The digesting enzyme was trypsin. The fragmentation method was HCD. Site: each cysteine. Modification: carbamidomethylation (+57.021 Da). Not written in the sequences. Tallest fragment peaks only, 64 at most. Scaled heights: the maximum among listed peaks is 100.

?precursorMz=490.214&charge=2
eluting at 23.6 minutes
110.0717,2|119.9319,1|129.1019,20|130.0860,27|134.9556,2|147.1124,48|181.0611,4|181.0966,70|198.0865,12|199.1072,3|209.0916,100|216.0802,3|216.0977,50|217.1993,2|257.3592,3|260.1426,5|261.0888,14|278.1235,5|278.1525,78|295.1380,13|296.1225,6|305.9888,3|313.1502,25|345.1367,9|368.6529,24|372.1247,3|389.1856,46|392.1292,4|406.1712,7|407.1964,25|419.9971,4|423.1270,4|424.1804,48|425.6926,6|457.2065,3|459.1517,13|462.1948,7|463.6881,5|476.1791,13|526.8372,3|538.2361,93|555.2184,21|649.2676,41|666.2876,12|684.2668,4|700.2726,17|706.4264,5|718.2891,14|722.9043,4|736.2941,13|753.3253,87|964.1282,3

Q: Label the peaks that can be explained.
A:
ion	m/z
y(1) +K	147.1124
y(2) +M	278.1525
y(3) +E	407.1964
y(4) +M	538.2361
y(5) +Q	666.2876
y(6) +S	753.3253
y(7)^2 +P	425.6926
y(1)-H2O	129.1019
y(1)-NH3	130.0860
y(2)-H2O	260.1426
y(3)-H2O	389.1856
y(5)-NH3	649.2676
y(6)-NH3	736.2941
y(6)-NH3^2	368.6529
b(2)-H2O	209.0916
b(3)-H2O	296.1225
b(4)-H2O	424.1804
b(5)-H2O	555.2184
b(6)-H2O	684.2668
a(2)	199.1072
internal SQ-H2O	198.0865
internal SQ	216.0977
internal ME	261.0888
internal PSQ-H2O	295.1380
internal PSQ	313.1502
internal MEM	392.1292
internal SQME	476.1791

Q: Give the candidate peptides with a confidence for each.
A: EPSQMEMK (high)

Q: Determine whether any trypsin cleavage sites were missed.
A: No.

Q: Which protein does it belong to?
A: Protein PRRC2B (PRRC2B, Q5JSZ5), residues 2127 to 2134.